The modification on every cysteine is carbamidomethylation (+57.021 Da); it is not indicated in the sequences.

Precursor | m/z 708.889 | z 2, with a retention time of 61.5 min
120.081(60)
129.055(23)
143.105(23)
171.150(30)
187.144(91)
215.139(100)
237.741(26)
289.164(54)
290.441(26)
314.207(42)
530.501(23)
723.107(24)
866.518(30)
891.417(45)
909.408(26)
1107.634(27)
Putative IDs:
- TIVVIGTITDDNR: 80%
- none of these: 20%
Neutral mass: 1415.763 Da
Fragment ions:
- 289.164: y2
- 891.417: y8
- 215.139: b2
- 314.207: b3
- 187.144: a2

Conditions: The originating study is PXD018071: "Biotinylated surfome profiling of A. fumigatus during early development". Organism(s): Aspergillus fumigatus CEA10. Protease for the digest: trypsin. Instrument used: Q Exactive HF.